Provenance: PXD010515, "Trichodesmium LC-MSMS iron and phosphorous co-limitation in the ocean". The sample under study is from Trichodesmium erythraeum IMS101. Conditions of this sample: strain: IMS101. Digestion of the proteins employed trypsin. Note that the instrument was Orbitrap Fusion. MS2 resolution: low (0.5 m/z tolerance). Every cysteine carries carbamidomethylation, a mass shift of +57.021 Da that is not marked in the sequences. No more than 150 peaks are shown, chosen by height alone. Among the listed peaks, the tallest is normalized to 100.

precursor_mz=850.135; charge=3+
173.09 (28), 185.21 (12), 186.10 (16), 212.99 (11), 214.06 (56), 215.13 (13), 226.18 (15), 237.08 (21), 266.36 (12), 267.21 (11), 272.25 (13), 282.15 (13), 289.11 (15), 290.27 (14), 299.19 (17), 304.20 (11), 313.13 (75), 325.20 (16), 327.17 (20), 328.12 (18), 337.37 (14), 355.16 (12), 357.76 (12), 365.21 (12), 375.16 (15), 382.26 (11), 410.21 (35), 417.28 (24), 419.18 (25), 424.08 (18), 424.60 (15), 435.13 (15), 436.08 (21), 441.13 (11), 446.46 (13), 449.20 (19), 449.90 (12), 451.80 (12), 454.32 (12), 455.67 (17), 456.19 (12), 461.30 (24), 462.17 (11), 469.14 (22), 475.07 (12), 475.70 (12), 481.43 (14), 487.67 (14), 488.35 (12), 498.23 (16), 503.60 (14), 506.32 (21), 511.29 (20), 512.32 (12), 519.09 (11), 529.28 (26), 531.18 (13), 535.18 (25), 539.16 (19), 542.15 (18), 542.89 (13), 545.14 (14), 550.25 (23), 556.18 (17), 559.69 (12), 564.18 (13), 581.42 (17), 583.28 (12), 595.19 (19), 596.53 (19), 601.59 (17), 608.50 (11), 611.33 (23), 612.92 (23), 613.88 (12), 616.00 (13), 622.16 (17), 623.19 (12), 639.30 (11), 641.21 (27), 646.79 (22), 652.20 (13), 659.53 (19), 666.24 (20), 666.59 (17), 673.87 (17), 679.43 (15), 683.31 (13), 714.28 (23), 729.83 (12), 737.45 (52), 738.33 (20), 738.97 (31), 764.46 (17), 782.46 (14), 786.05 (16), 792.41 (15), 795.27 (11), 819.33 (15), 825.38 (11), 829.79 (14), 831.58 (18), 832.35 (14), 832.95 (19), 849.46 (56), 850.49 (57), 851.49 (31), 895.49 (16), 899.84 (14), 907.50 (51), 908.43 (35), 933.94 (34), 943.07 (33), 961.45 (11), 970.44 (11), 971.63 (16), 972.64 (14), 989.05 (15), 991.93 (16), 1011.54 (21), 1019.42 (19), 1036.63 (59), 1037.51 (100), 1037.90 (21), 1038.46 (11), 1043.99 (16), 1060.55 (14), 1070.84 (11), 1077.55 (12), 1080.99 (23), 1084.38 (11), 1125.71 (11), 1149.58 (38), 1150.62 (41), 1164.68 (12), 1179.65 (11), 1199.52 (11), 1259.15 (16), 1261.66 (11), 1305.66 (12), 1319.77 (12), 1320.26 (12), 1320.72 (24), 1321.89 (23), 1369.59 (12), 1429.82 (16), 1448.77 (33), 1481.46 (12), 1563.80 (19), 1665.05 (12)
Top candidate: VNVLTGVMATDQGLIEGIAHQLLR (0.90)
Modified residues: none
Intensity explained: 18%
Cleavages seen: 10 of 23
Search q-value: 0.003
Protein: Photosystem I assembly BtpA (Tery_4795, Q10VH8)
Protein positions: 118-141
Marked peaks:
a2: 186.10
b2: 214.06
b3: 313.13
y4-H2O: 511.29
y4: 529.28
b7: 683.31
y6: 737.45
y6 M+1: 738.33
y8: 907.50
y8 M+1: 908.43
y17++: 933.94
y19++: 1011.54
y9: 1036.63
y10: 1149.58
y12: 1319.77